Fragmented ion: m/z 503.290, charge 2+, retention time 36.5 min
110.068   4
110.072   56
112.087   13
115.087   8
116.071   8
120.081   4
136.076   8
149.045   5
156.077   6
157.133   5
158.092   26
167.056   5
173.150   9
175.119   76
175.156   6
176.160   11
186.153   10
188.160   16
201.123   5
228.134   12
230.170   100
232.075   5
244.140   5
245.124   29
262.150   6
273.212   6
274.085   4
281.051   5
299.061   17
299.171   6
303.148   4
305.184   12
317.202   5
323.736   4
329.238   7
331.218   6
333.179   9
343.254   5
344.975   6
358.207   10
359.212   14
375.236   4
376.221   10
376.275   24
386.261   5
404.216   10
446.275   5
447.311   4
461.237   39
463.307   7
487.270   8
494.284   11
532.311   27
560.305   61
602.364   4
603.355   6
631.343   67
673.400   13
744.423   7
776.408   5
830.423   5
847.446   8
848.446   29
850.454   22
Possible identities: {"(tmt)-CAGVALSR": "99%"}
Modifications: a TMT 6/10/11-plex tag on the N-terminus
Calculated monoisotopic mass: 1004.5640 Da
Bonds covered: 7 of 7
Observed mass: 1004.565 Da
Marked peaks: 112.087 = Imm-R-NH3, 158.092 = y1-NH3, 175.119 = y1, 201.123 = internal LS, 228.134 = internal AGV, 230.170 = intact tag, 244.140 = y2-H2O, 245.124 = y2-NH3, 262.150 = y2, 299.171 = internal AGVA, 305.184 = a1, 333.179 = b1, 358.207 = y3-NH3, 375.236 = y3, 376.221 = a2, 404.216 = b2, 446.275 = y4, 461.237 = b3, 494.284 = precursor-H2O 2+, 532.311 = a4, 560.305 = b4, 602.364 = y6, 631.343 = b5, 673.400 = y7, 744.423 = b6

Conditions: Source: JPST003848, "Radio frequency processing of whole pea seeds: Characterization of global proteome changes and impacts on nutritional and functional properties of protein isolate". Species: Lathyrus oleraceus subsp. oleraceus. Sample details: material: seed protein isolate. Protein digestion was performed with trypsin. The instrument in this experiment was Q Exactive; ions were fragmented by HCD.